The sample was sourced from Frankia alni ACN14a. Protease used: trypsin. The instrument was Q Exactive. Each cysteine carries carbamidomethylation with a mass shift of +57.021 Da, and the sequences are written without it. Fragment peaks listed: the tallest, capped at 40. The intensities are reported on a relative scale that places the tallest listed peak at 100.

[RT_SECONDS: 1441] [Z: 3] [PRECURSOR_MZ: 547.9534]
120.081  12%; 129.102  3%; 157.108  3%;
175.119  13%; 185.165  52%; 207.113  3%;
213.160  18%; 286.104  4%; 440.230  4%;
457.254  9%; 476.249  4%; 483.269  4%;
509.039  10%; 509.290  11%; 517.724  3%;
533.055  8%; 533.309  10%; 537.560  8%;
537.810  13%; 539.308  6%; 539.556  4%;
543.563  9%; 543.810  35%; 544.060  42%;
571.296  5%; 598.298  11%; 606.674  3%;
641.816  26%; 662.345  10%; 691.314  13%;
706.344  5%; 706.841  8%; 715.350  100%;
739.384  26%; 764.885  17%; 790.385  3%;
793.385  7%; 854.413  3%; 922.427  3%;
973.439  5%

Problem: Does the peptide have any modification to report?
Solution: The answer is no.

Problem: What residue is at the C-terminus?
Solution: Arginine (R).

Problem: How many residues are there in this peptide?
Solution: A total of 15 residues.

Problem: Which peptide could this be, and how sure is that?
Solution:
- IVFSGQRDPANPNAR - 0.99

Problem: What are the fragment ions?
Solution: {"Imm-F": 120.08, "y1-H2O": 157.11, "y1": 175.12, "a2": 185.17, "b2": 213.16, "y4": 457.25, "y5": 571.30, "y11²⁺": 598.30, "y12²⁺": 641.82, "y13-H2O²⁺": 706.34, "y13-NH3²⁺": 706.84, "y13²⁺": 715.35, "y7": 739.38, "y14²⁺": 764.89, "y8": 854.41}

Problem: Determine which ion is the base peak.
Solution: It is y13²⁺ at m/z 715.350: the last 13 residues (FSGQRDPANPNAR), charge 2+.

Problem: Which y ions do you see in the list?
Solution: y1, y4, y5, y7, y8, y11, y12, y13 and y14.